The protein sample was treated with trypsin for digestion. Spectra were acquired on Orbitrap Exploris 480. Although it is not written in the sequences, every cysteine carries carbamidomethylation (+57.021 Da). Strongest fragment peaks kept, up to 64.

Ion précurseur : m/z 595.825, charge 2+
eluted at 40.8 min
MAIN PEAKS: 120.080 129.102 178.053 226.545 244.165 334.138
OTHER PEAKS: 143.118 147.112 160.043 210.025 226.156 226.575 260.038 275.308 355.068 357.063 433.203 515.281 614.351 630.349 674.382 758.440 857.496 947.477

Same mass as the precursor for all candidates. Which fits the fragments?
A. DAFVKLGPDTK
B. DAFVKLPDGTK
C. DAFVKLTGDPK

C. Matches (b and y ions) = 7 for A, 7 for B and 9 for C.

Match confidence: 99%
Fragment assignments:
120.080  Imm-F
129.102  y1-H2O
147.112  y1
226.156  y2-H2O
244.165  y2
334.138  b3
433.203  b4
630.349  y6
674.382  b6
758.440  y7
857.496  y8
947.477  b9